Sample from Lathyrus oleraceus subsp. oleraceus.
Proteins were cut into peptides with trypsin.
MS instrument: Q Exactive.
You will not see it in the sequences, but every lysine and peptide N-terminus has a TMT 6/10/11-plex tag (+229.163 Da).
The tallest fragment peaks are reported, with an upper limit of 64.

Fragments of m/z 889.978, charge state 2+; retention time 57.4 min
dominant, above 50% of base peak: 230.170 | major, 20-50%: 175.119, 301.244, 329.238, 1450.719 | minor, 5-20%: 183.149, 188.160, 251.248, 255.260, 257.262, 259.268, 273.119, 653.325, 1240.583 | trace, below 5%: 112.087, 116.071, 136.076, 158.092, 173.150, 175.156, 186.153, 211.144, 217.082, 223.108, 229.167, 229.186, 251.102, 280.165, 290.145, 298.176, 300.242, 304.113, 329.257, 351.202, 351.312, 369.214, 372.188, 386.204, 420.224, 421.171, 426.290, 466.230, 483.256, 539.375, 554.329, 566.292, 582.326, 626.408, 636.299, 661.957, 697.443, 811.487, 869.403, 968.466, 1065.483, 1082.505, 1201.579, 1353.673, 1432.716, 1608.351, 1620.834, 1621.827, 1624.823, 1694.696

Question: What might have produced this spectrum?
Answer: {"VPLSANVSESYLDR": 0.99}

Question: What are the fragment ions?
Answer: 112.087 imm R-NH3 | 136.076 imm Y | 158.092 y1-NH3 | 175.119 y1 | 183.149 internal PL-CO | 211.144 internal PL | 217.082 internal SE | 223.108 internal SY-CO | 230.170 whole tag | 251.102 internal SY | 273.119 y2-NH3 | 280.165 internal PLS-H2O | 290.145 y2 | 298.176 internal PLS | 301.244 a1 | 304.113 internal SES | 329.238 b1 | 369.214 internal PLSA | 372.188 internal SANV | 386.204 y3-NH3 | 426.290 b2 | 483.256 internal PLSAN | 539.375 b3 | 566.292 y4 | 582.326 internal PLSANV | 626.408 b4 | 636.299 y5-NH3 | 653.325 y5 | 697.443 b5 | 811.487 b6 | 869.403 y7 | 968.466 y8 | 1065.483 y9-NH3 | 1082.505 y9 | 1240.583 y11 | 1353.673 y12 | 1432.716 y13-H2O | 1450.719 y13

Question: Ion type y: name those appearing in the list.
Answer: y1, y2, y4, y5, y7, y8, y9, y11, y12 and y13.

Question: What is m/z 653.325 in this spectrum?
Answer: The peak at m/z 653.325 is the ion y5, which here means the last 5 residues (SYLDR), charge 1+.